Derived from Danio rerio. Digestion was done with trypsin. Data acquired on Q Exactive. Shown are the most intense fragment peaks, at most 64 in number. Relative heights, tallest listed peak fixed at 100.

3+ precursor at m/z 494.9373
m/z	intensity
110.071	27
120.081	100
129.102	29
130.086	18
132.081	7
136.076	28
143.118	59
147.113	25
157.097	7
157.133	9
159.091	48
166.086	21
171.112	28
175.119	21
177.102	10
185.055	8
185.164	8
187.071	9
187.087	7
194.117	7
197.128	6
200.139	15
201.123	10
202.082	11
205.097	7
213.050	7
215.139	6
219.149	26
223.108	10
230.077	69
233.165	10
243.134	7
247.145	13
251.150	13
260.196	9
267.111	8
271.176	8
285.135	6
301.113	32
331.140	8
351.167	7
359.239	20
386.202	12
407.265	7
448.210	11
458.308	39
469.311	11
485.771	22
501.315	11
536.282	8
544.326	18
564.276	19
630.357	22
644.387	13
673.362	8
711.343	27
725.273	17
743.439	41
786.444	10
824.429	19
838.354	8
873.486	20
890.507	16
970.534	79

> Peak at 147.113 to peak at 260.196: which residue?
The distance between the peaks is 113.083, which fits the residue mass of leucine or isoleucine (L/I), 113.084.

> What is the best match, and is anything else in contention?
VADNIPSLEHFLK (near certain, 99%)

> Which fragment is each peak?
110.07: imm. H; 120.08: imm. F; 129.10: y1-H2O; 130.09: y1-NH3; 143.12: a2; 147.11: y1; 171.11: b2; 260.20: y2; 301.11: int ADN; 407.27: y3; 485.77: y8++; 544.33: y4; 564.28: int PSLEH; 673.36: y5; 711.34: int PSLEHF; 786.44: y6; 873.49: y7; 970.53: y8

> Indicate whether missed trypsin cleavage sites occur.
None were missed.